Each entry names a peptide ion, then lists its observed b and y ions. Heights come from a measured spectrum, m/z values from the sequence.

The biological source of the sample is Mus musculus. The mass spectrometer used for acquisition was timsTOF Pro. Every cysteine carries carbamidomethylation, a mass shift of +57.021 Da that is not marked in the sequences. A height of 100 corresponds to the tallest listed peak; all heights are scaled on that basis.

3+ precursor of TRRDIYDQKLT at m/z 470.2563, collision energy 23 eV
321.688 9 b5++
361.245 6 y3
403.219 11 b6++
414.257 12 b3
460.733 37 b7++
489.303 15 y4
524.762 23 b8++
529.284 13 b4
576.306 8 y9++
588.810 100 b9++
604.330 5 y5
645.352 50 b10++
654.357 22 y10++
767.393 1 y6
880.477 8 y7
920.458 6 b7
1048.517 5 b8

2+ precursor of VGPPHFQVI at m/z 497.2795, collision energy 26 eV
351.203 8 b4
359.229 9 y3
488.262 10 b5
506.297 6 y4
635.330 16 b6
643.356 12 y5
740.409 28 y6
763.389 100 b7
837.462 66 y7
862.457 66 b8
894.483 60 y8

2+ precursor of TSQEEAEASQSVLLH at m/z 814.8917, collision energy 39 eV
446.188 28 b4
568.345 56 y5
575.231 15 b5
646.268 93 b6
696.404 13 y6
783.436 100 y7
846.348 69 b8
854.473 77 y8
933.380 90 b9
983.516 59 y9
1054.553 65 y10

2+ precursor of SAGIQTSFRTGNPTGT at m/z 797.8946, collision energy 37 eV
329.182 37 b4
375.187 100 y4
558.288 48 b6
645.320 9 b7
647.299 77 y7
803.401 8 y8
948.490 41 b9
950.469 31 y9
1037.501 59 y10
1049.537 46 b10

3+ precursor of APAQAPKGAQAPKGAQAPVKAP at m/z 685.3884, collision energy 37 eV
315.203 36 y3
368.193 53 b4
439.230 44 b5
460.751 40 b10++
511.324 23 y5
532.317 7 y11++
536.283 43 b6
544.796 52 b12++
582.361 27 y6
608.844 48 b13++
672.873 39 b15++
710.420 28 y7
721.399 27 b8
736.902 32 b16++
772.421 34 b17++
792.436 23 b9
808.468 62 y17++
820.947 37 b18++
838.478 19 y9
843.986 30 y18++
870.481 100 b19++
908.015 14 y19++
920.495 32 b10
934.529 34 b20++
943.534 5 y20++
966.573 30 y10
970.047 53 b21++
991.532 36 b11
1063.626 6 y11

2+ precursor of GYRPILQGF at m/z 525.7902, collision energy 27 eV
351.166 76 y3
377.193 51 b3
464.250 19 y4
474.246 48 b4
587.330 54 b5
674.387 51 y6
700.414 100 b6
828.473 75 b7
830.488 61 y7
885.494 55 b8

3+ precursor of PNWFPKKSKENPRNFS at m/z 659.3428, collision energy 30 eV
398.182 62 b3
539.767 94 y9++
557.314 58 b9++
603.815 61 y10++
620.315 68 y5
621.835 100 b10++
667.862 42 y11++
678.857 57 b11++
716.389 49 y12++
734.358 57 y6
789.923 77 y13++
863.401 24 y7
882.963 64 y14++
939.984 41 y15++
985.525 58 b8
991.496 20 y8
1078.528 23 y9

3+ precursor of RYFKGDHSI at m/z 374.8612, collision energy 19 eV
320.172 55 b2
356.193 42 y3
384.195 78 b6++
402.206 66 y7++
452.725 66 b7++
467.240 100 b3
496.241 67 b8++
528.241 51 y5
652.357 30 b5
656.336 44 y6
767.383 32 b6

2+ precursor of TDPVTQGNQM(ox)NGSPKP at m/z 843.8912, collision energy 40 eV
314.135 61 b3
341.218 63 y3
413.203 9 b4
428.250 57 y4
485.272 38 y5
514.251 42 b5
599.315 56 y6
642.309 9 b6
699.331 60 b7
746.350 52 y7
874.409 52 y8
941.432 29 b9
988.452 32 y9
1045.473 100 y10
1088.468 42 b10

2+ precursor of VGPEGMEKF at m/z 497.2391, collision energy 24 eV
383.193 19 b4
423.224 32 y3
440.214 24 b5
554.264 22 y4
571.254 20 b6
611.286 100 y5
700.297 46 b7
740.328 61 y6
828.392 55 b8
837.381 94 y7
894.403 42 y8

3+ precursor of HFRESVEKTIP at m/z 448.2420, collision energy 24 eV
378.693 31 b6++
441.236 20 b3
443.214 19 b7++
507.262 66 b8++
557.786 100 b9++
603.330 18 y10++
614.328 50 b10++
657.310 13 b5
756.379 18 b6
885.421 25 b7
902.483 22 y8
1013.516 7 b8